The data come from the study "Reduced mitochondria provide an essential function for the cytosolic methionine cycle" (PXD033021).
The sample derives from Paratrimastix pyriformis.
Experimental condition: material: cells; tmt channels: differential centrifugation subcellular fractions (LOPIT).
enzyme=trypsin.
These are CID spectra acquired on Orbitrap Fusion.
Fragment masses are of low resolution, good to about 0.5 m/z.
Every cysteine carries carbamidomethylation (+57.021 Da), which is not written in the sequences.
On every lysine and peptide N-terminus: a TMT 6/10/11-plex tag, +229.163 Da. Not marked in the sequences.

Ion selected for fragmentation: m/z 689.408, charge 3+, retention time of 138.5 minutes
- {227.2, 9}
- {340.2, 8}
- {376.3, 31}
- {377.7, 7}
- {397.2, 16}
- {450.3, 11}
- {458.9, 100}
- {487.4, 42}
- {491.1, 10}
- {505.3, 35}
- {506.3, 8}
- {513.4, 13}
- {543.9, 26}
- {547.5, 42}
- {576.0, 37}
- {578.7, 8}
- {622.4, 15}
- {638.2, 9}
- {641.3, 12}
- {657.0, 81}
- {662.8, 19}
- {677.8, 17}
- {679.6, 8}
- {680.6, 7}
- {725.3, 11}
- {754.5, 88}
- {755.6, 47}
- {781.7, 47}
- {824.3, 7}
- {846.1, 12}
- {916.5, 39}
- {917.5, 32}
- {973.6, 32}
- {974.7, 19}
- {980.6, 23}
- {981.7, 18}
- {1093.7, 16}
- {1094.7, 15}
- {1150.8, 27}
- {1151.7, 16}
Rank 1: LVGAALPELGPQWEK - near certain
Modified residues: only the fixed ones | Matched intensity: 81% | Cleavages seen: 7 of 14 | Protein: Myotubularin-related protein 2 (PAPYR_3456, A0ABQ8UMM0) | Location: 1658-1672 | Species: Paratrimastix pyriformis | Stretches of unproven order: L1-A5, P7-E8, P11-W13
Assignments:
m/z 376.3: y1
m/z 505.3: y2
m/z 916.5: y5
m/z 458.9: y5^2+
m/z 973.6: y6
m/z 487.4: y6^2+
m/z 543.9: y7^2+
m/z 657.0: y9^2+
m/z 641.3: b5
m/z 754.5: b6
m/z 377.7: b6^2+
m/z 980.6: b8
m/z 491.1: b8^2+
m/z 1093.7: b9
m/z 547.5: b9^2+
m/z 1150.8: b10
m/z 576.0: b10^2+
m/z 781.7: b13^2+
m/z 846.1: b14^2+
m/z 679.6: b12-H2O^2+
m/z 506.3: y2 iso1
m/z 755.6: b6 iso1
m/z 974.7: y6 iso1
m/z 981.7: b8 iso1
m/z 1151.7: b10 iso1